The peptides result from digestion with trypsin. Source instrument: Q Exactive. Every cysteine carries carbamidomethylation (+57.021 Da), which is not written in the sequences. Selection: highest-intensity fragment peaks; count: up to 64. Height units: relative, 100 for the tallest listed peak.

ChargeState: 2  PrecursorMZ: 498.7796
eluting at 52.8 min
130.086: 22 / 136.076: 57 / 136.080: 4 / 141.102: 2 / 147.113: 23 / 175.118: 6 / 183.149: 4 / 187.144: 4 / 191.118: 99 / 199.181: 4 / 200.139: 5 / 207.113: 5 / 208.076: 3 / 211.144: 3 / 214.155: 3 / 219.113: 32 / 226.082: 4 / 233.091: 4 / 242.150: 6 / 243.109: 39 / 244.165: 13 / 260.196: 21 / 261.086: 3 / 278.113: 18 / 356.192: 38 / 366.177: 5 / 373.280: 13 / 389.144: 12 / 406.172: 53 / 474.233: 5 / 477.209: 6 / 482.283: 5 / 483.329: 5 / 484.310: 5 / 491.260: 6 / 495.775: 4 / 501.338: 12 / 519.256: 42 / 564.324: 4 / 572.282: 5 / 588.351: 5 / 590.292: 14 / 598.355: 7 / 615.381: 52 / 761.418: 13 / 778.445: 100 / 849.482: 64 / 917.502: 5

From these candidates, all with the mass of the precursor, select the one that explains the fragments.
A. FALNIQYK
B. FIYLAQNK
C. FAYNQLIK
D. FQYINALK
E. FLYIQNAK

Which one? C, FAYNQLIK. b and y ions matched: 4 for A, 2 for B, 8 for C, 3 for D and 2 for E.

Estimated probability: 0.99
Fragment assignments:
y1-NH3	130.09
Y immonium	136.08
y1	147.11
a2	191.12
QL-CO internal	214.16
b2	219.11
QL internal	242.15
NQ internal	243.11
y2	260.20
YN internal	278.11
NQL internal	356.19
y3	373.28
YNQ internal	406.17
AYNQ internal	477.21
y4-H2O	483.33
y4-NH3	484.31
y4	501.34
YNQL internal	519.26
y5-NH3	598.36
y5	615.38
y6-NH3	761.42
y6	778.45
y7	849.48